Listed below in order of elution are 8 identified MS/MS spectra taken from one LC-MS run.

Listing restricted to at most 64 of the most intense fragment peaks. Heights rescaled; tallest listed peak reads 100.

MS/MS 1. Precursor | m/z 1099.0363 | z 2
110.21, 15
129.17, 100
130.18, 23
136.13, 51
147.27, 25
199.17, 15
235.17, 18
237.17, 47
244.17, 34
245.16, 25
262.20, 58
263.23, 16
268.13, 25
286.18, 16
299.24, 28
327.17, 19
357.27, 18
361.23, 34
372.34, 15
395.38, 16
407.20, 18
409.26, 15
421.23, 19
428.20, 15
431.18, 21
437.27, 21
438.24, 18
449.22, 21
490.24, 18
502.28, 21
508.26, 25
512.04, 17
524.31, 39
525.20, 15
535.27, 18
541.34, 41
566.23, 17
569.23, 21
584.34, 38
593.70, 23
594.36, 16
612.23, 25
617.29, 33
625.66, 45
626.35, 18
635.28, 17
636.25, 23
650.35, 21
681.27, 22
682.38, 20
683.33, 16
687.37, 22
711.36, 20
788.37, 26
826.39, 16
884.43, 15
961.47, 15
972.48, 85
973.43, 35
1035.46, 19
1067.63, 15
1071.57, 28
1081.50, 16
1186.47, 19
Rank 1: TYKDGAYDLVVPSTYYVDK
Confidence: very strong
Mass error: -2.1 ppm
Backbone bonds with an ion: 10 of 18
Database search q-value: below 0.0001
Explained peaks:
110.21, 15 = ?
129.17, 100 = y1-H2O
130.18, 23 = ?
136.13, 51 = immonium Y
147.27, 25 = y1
199.17, 15 = ?
235.17, 18 = ?
237.17, 47 = a2
244.17, 34 = y2-H2O
245.16, 25 = ?
262.20, 58 = y2
263.23, 16 = ?
268.13, 25 = ?
286.18, 16 = ?
299.24, 28 = ?
327.17, 19 = ?
357.27, 18 = ?
361.23, 34 = y3
372.34, 15 = ?
395.38, 16 = ?
407.20, 18 = ?
409.26, 15 = ?
421.23, 19 = ?
428.20, 15 = ?
431.18, 21 = ?
437.27, 21 = ?
438.24, 18 = ?
449.22, 21 = ?
490.24, 18 = b4-H2O
502.28, 21 = ?
508.26, 25 = b4
512.04, 17 = ?
524.31, 39 = y4
525.20, 15 = y4 isotope
535.27, 18 = ?
541.34, 41 = ?
566.23, 17 = ?
569.23, 21 = ?
584.34, 38 = ?
593.70, 23 = ?
594.36, 16 = ?
612.23, 25 = ?
617.29, 33 = ?
625.66, 45 = ?
626.35, 18 = ?
635.28, 17 = ?
636.25, 23 = b6
650.35, 21 = ?
681.27, 22 = ?
682.38, 20 = ?
683.33, 16 = ?
687.37, 22 = y5
711.36, 20 = ?
788.37, 26 = y6
826.39, 16 = ?
884.43, 15 = ?
961.47, 15 = ?
972.48, 85 = y8
973.43, 35 = y8 isotope
1035.46, 19 = ?
1067.63, 15 = ?
1071.57, 28 = y9
1081.50, 16 = ?
1186.47, 19 = ?

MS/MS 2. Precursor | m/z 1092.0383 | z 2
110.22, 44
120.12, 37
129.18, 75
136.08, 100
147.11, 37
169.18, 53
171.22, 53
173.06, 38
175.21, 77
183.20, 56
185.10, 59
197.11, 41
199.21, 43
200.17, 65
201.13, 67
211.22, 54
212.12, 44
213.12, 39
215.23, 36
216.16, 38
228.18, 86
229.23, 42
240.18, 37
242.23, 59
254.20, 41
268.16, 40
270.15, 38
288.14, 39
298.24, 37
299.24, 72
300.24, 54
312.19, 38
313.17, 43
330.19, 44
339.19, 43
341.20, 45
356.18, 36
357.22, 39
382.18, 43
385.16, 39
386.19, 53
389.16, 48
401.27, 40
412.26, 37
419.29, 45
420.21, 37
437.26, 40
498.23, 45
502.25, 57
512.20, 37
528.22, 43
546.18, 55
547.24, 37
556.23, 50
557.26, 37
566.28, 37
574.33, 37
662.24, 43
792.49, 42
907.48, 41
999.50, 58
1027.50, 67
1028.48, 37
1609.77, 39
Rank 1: FTTSHPIEFTDDIIEVYR
Confidence: strong
Mass error: +1.7 ppm
Backbone bonds with an ion: 5 of 17
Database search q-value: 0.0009
Explained peaks:
110.22, 44 = immonium H
120.12, 37 = ?
129.18, 75 = ?
136.08, 100 = immonium Y
147.11, 37 = ?
169.18, 53 = ?
171.22, 53 = ?
173.06, 38 = ?
175.21, 77 = y1
183.20, 56 = ?
185.10, 59 = ?
197.11, 41 = ?
199.21, 43 = ?
200.17, 65 = ?
201.13, 67 = ?
211.22, 54 = ?
212.12, 44 = ?
213.12, 39 = ?
215.23, 36 = ?
216.16, 38 = ?
228.18, 86 = ?
229.23, 42 = ?
240.18, 37 = ?
242.23, 59 = ?
254.20, 41 = ?
268.16, 40 = ?
270.15, 38 = ?
288.14, 39 = ?
298.24, 37 = ?
299.24, 72 = ?
300.24, 54 = ?
312.19, 38 = ?
313.17, 43 = ?
330.19, 44 = ?
339.19, 43 = ?
341.20, 45 = ?
356.18, 36 = ?
357.22, 39 = ?
382.18, 43 = ?
385.16, 39 = ?
386.19, 53 = ?
389.16, 48 = ?
401.27, 40 = ?
412.26, 37 = ?
419.29, 45 = y3-H2O or b4-H2O
420.21, 37 = ?
437.26, 40 = y3 or b4
498.23, 45 = ?
502.25, 57 = ?
512.20, 37 = ?
528.22, 43 = ?
546.18, 55 = ?
547.24, 37 = ?
556.23, 50 = b5-H2O
557.26, 37 = ?
566.28, 37 = y4
574.33, 37 = b5
662.24, 43 = ?
792.49, 42 = y6
907.48, 41 = y7
999.50, 58 = ?
1027.50, 67 = ?
1028.48, 37 = ?
1609.77, 39 = y13

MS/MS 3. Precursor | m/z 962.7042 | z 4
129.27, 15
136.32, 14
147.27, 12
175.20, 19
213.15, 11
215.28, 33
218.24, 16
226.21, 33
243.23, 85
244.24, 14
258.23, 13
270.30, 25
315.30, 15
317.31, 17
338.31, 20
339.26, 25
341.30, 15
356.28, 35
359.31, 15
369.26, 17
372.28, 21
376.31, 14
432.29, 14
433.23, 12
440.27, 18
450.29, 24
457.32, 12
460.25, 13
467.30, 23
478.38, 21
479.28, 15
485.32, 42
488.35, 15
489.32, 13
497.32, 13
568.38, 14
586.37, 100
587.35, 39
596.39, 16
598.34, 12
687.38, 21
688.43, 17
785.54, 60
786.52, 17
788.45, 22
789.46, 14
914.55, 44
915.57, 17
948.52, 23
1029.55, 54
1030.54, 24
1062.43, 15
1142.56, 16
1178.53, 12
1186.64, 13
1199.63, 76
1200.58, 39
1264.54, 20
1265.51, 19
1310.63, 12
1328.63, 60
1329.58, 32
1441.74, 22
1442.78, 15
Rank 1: TGVGYPQLSAVIEC(cam)ADAAHGLGGM(ox)IVSDGGC(cam)TTPGDVAK
Confidence: strong
Mass error: +0.4 ppm
Backbone bonds with an ion: 14 of 38
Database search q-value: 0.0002
Explained peaks:
129.27, 15 = ?
136.32, 14 = ?
147.27, 12 = y1
175.20, 19 = ?
213.15, 11 = ?
215.28, 33 = ?
218.24, 16 = y2
226.21, 33 = ?
243.23, 85 = ?
244.24, 14 = ?
258.23, 13 = b3
270.30, 25 = ?
315.30, 15 = b4
317.31, 17 = y3
338.31, 20 = ?
339.26, 25 = ?
341.30, 15 = ?
356.28, 35 = ?
359.31, 15 = ?
369.26, 17 = ?
372.28, 21 = ?
376.31, 14 = ?
432.29, 14 = y4
433.23, 12 = ?
440.27, 18 = ?
450.29, 24 = a5
457.32, 12 = ?
460.25, 13 = b5-H2O
467.30, 23 = ?
478.38, 21 = b5
479.28, 15 = ?
485.32, 42 = ?
488.35, 15 = ?
489.32, 13 = y5
497.32, 13 = ?
568.38, 14 = y6-H2O
586.37, 100 = y6
587.35, 39 = y6 isotope
596.39, 16 = ?
598.34, 12 = ?
687.38, 21 = y7
688.43, 17 = ?
785.54, 60 = ?
786.52, 17 = ?
788.45, 22 = y8
789.46, 14 = y8 isotope
914.55, 44 = ?
915.57, 17 = ?
948.52, 23 = y9
1029.55, 54 = ?
1030.54, 24 = ?
1062.43, 15 = y11
1142.56, 16 = y24-H2O²⁺
1178.53, 12 = ?
1186.64, 13 = b12 or b24²⁺
1199.63, 76 = ?
1200.58, 39 = ?
1264.54, 20 = y13
1265.51, 19 = y13 isotope
1310.63, 12 = ?
1328.63, 60 = ?
1329.58, 32 = ?
1441.74, 22 = b30-H2O²⁺
1442.78, 15 = ?

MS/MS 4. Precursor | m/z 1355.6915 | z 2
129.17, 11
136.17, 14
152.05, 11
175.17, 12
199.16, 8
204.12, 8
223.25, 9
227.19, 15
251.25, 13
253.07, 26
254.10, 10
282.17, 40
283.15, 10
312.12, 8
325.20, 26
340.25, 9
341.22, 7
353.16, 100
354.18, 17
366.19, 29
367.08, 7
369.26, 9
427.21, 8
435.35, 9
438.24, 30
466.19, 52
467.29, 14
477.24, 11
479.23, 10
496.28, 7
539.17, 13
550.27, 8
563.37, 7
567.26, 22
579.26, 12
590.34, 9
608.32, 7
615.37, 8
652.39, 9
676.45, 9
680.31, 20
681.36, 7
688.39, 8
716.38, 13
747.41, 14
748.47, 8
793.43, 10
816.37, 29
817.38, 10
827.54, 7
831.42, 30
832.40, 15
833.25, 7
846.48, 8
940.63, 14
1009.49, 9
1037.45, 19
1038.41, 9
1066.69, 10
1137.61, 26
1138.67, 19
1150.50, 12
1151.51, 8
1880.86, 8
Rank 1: (pyro)-QVAAILHDPEASENDKYVALQFLR
Confidence: very strong
Mass error: -2.9 ppm
Backbone bonds with an ion: 16 of 23
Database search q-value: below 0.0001
Explained peaks:
129.17, 11 = ?
136.17, 14 = immonium Y
152.05, 11 = ?
175.17, 12 = y1
199.16, 8 = ?
204.12, 8 = ?
223.25, 9 = ?
227.19, 15 = ?
251.25, 13 = ?
253.07, 26 = ?
254.10, 10 = ?
282.17, 40 = b3
283.15, 10 = ?
312.12, 8 = ?
325.20, 26 = a4
340.25, 9 = ?
341.22, 7 = ?
353.16, 100 = b4
354.18, 17 = b4 isotope
366.19, 29 = ?
367.08, 7 = ?
369.26, 9 = ?
427.21, 8 = ?
435.35, 9 = y3
438.24, 30 = a5
466.19, 52 = b5
467.29, 14 = b5 isotope
477.24, 11 = ?
479.23, 10 = ?
496.28, 7 = ?
539.17, 13 = ?
550.27, 8 = ?
563.37, 7 = y4
567.26, 22 = ?
579.26, 12 = b6
590.34, 9 = ?
608.32, 7 = b12²⁺
615.37, 8 = ?
652.39, 9 = ?
676.45, 9 = y5
680.31, 20 = ?
681.36, 7 = ?
688.39, 8 = a7
716.38, 13 = b7
747.41, 14 = y6
748.47, 8 = y6 isotope
793.43, 10 = ?
816.37, 29 = ?
817.38, 10 = ?
827.54, 7 = y14²⁺
831.42, 30 = b8
832.40, 15 = b8 isotope
833.25, 7 = ?
846.48, 8 = y7
940.63, 14 = y16²⁺
1009.49, 9 = y8
1037.45, 19 = ?
1038.41, 9 = ?
1066.69, 10 = y18²⁺
1137.61, 26 = y9
1138.67, 19 = y9 isotope
1150.50, 12 = ?
1151.51, 8 = ?
1880.86, 8 = ?

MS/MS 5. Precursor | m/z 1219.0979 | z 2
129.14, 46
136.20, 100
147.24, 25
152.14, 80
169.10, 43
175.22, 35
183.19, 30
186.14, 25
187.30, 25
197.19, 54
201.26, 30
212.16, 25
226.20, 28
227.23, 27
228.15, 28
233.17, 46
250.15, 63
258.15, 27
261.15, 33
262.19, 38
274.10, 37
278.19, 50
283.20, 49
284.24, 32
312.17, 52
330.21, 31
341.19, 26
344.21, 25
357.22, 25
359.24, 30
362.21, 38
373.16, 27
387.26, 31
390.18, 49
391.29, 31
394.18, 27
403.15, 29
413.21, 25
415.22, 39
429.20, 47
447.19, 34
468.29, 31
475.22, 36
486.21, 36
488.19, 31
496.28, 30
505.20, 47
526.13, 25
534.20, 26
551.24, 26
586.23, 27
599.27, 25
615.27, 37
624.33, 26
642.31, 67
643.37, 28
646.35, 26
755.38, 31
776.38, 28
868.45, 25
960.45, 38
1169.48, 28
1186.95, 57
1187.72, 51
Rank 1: NYTGDILNFETATELLHDSGVK
Confidence: strong
Mass error: +0.1 ppm
Backbone bonds with an ion: 9 of 21
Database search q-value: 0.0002
Explained peaks:
129.14, 46 = y1-H2O
136.20, 100 = immonium Y
147.24, 25 = y1
152.14, 80 = ?
169.10, 43 = ?
175.22, 35 = ?
183.19, 30 = ?
186.14, 25 = ?
187.30, 25 = ?
197.19, 54 = ?
201.26, 30 = ?
212.16, 25 = ?
226.20, 28 = ?
227.23, 27 = ?
228.15, 28 = y2-H2O
233.17, 46 = ?
250.15, 63 = a2
258.15, 27 = ?
261.15, 33 = b2-NH3
262.19, 38 = ?
274.10, 37 = ?
278.19, 50 = b2
283.20, 49 = ?
284.24, 32 = ?
312.17, 52 = ?
330.21, 31 = ?
341.19, 26 = ?
344.21, 25 = ?
357.22, 25 = ?
359.24, 30 = ?
362.21, 38 = ?
373.16, 27 = y4-NH3
387.26, 31 = ?
390.18, 49 = y4
391.29, 31 = ?
394.18, 27 = ?
403.15, 29 = ?
413.21, 25 = ?
415.22, 39 = ?
429.20, 47 = ?
447.19, 34 = ?
468.29, 31 = ?
475.22, 36 = ?
486.21, 36 = ?
488.19, 31 = ?
496.28, 30 = ?
505.20, 47 = y5
526.13, 25 = ?
534.20, 26 = b5-NH3
551.24, 26 = b5
586.23, 27 = ?
599.27, 25 = ?
615.27, 37 = ?
624.33, 26 = y6-H2O
642.31, 67 = y6
643.37, 28 = y6 isotope
646.35, 26 = b6-H2O
755.38, 31 = y7
776.38, 28 = ?
868.45, 25 = y8
960.45, 38 = ?
1169.48, 28 = y11
1186.95, 57 = ?
1187.72, 51 = ?

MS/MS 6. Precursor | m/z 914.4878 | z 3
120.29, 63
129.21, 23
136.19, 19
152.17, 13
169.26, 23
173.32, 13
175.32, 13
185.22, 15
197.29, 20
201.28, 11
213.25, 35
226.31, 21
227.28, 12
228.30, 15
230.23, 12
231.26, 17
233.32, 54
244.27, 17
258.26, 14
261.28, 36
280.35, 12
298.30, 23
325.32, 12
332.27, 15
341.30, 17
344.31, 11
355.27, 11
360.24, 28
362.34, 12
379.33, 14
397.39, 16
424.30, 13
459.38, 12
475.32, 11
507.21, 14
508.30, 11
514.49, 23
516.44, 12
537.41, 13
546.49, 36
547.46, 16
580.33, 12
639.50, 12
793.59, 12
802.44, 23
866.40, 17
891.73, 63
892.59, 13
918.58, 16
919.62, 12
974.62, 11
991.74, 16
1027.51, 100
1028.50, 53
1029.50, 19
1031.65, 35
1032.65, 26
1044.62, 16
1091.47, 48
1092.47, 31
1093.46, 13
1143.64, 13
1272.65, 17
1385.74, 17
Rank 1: KPVPVLNIGLPDFFIPQGTQEEM(ox)R
Confidence: strong
Mass error: +5.7 ppm
Backbone bonds with an ion: 8 of 23
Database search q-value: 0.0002
Explained peaks:
120.29, 63 = immonium F
129.21, 23 = ?
136.19, 19 = ?
152.17, 13 = ?
169.26, 23 = ?
173.32, 13 = ?
175.32, 13 = y1
185.22, 15 = ?
197.29, 20 = ?
201.28, 11 = ?
213.25, 35 = ?
226.31, 21 = b2 or y3²⁺
227.28, 12 = ?
228.30, 15 = ?
230.23, 12 = ?
231.26, 17 = ?
233.32, 54 = ?
244.27, 17 = ?
258.26, 14 = ?
261.28, 36 = b5²⁺
280.35, 12 = ?
298.30, 23 = ?
325.32, 12 = b3
332.27, 15 = ?
341.30, 17 = ?
344.31, 11 = ?
355.27, 11 = ?
360.24, 28 = ?
362.34, 12 = ?
379.33, 14 = ?
397.39, 16 = ?
424.30, 13 = ?
459.38, 12 = ?
475.32, 11 = ?
507.21, 14 = ?
508.30, 11 = ?
514.49, 23 = ?
516.44, 12 = b10²⁺
537.41, 13 = ?
546.49, 36 = y9²⁺
547.46, 16 = ?
580.33, 12 = y4
639.50, 12 = ?
793.59, 12 = ?
802.44, 23 = ?
866.40, 17 = y7
891.73, 63 = ?
892.59, 13 = ?
918.58, 16 = b9
919.62, 12 = b9 isotope
974.62, 11 = ?
991.74, 16 = ?
1027.51, 100 = ?
1028.50, 53 = ?
1029.50, 19 = ?
1031.65, 35 = b10
1032.65, 26 = b10 isotope
1044.62, 16 = ?
1091.47, 48 = y9
1092.47, 31 = y9 isotope
1093.46, 13 = ?
1143.64, 13 = ?
1272.65, 17 = ?
1385.74, 17 = ?

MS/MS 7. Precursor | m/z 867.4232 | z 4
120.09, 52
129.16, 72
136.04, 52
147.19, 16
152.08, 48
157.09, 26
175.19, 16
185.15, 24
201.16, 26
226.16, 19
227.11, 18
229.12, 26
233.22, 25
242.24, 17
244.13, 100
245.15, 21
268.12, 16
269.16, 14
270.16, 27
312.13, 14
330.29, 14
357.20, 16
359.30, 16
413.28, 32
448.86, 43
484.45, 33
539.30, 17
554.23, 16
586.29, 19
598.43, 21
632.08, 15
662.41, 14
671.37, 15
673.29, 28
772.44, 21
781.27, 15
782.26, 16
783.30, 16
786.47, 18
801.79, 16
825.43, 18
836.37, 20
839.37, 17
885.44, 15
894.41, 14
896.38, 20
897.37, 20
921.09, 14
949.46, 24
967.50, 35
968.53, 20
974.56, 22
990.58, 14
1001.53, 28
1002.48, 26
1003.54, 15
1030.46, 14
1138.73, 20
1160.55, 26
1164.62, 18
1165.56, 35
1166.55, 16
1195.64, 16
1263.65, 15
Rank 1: GVLFNSGEFNGLDHEAAFNAIADKLTAM(ox)GVGER
Confidence: strong
Mass error: +0.4 ppm
Backbone bonds with an ion: 8 of 32
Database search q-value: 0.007
Explained peaks:
120.09, 52 = immonium F
129.16, 72 = a2
136.04, 52 = ?
147.19, 16 = ?
152.08, 48 = ?
157.09, 26 = b2
175.19, 16 = y1
185.15, 24 = ?
201.16, 26 = ?
226.16, 19 = ?
227.11, 18 = ?
229.12, 26 = ?
233.22, 25 = ?
242.24, 17 = a3
244.13, 100 = ?
245.15, 21 = ?
268.12, 16 = ?
269.16, 14 = ?
270.16, 27 = b3
312.13, 14 = ?
330.29, 14 = ?
357.20, 16 = ?
359.30, 16 = ?
413.28, 32 = ?
448.86, 43 = ?
484.45, 33 = ?
539.30, 17 = y10²⁺
554.23, 16 = ?
586.29, 19 = ?
598.43, 21 = ?
632.08, 15 = ?
662.41, 14 = ?
671.37, 15 = ?
673.29, 28 = ?
772.44, 21 = ?
781.27, 15 = ?
782.26, 16 = ?
783.30, 16 = ?
786.47, 18 = b8-H2O
801.79, 16 = ?
825.43, 18 = ?
836.37, 20 = y8
839.37, 17 = ?
885.44, 15 = ?
894.41, 14 = ?
896.38, 20 = ?
897.37, 20 = ?
921.09, 14 = ?
949.46, 24 = y9
967.50, 35 = ?
968.53, 20 = ?
974.56, 22 = ?
990.58, 14 = y19²⁺
1001.53, 28 = b19-H2O²⁺
1002.48, 26 = ?
1003.54, 15 = ?
1030.46, 14 = ?
1138.73, 20 = ?
1160.55, 26 = ?
1164.62, 18 = ?
1165.56, 35 = ?
1166.55, 16 = ?
1195.64, 16 = b23²⁺
1263.65, 15 = y12

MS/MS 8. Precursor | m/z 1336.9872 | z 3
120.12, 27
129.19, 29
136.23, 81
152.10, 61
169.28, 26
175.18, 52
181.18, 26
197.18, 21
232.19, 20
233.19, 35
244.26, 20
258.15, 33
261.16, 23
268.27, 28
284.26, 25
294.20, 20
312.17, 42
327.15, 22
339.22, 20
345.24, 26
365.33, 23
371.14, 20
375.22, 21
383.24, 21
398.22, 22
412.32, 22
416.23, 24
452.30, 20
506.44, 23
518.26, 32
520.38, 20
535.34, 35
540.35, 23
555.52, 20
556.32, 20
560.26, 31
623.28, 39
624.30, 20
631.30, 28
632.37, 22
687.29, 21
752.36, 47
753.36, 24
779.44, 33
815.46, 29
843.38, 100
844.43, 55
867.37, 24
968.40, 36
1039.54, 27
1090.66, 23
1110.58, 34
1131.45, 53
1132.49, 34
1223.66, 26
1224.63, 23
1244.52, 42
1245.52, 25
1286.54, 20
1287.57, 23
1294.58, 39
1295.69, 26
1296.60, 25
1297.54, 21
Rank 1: ALAHFM(ox)GVPVAIAPTIASTDAPC(cam)SALSVIYTDEGEFDR
Confidence: strong
Mass error: +2.8 ppm
Backbone bonds with an ion: 15 of 37
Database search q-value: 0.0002
Explained peaks:
120.12, 27 = immonium F
129.19, 29 = ?
136.23, 81 = immonium Y
152.10, 61 = ?
169.28, 26 = ?
175.18, 52 = y1
181.18, 26 = ?
197.18, 21 = b4²⁺
232.19, 20 = ?
233.19, 35 = ?
244.26, 20 = ?
258.15, 33 = ?
261.16, 23 = ?
268.27, 28 = ?
284.26, 25 = ?
294.20, 20 = ?
312.17, 42 = y5²⁺
327.15, 22 = ?
339.22, 20 = ?
345.24, 26 = ?
365.33, 23 = ?
371.14, 20 = ?
375.22, 21 = b4-H2O
383.24, 21 = ?
398.22, 22 = ?
412.32, 22 = ?
416.23, 24 = ?
452.30, 20 = ?
506.44, 23 = ?
518.26, 32 = ?
520.38, 20 = b10²⁺
535.34, 35 = ?
540.35, 23 = b5
555.52, 20 = ?
556.32, 20 = ?
560.26, 31 = ?
623.28, 39 = y5
624.30, 20 = y5 isotope
631.30, 28 = ?
632.37, 22 = ?
687.29, 21 = b6
752.36, 47 = y6
753.36, 24 = y6 isotope
779.44, 33 = ?
815.46, 29 = a8
843.38, 100 = b8
844.43, 55 = b8 isotope
867.37, 24 = y7
968.40, 36 = y8
1039.54, 27 = b10
1090.66, 23 = ?
1110.58, 34 = b11
1131.45, 53 = y9
1132.49, 34 = y9 isotope
1223.66, 26 = b12
1224.63, 23 = b12 isotope
1244.52, 42 = y10
1245.52, 25 = y10 isotope
1286.54, 20 = ?
1287.57, 23 = ?
1294.58, 39 = b13
1295.69, 26 = b13 isotope
1296.60, 25 = ?
1297.54, 21 = ?

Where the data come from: The sample comes from Escherichia coli. Sample details: material: cell pellet; medium: Mueller-Hinton II broth; time: overnight culture. Proteins were digested with trypsin. Note that the data were acquired on Orbitrap Fusion Lumos with HCD fragmentation. The fragment scans are low resolution (about ±0.5 m/z).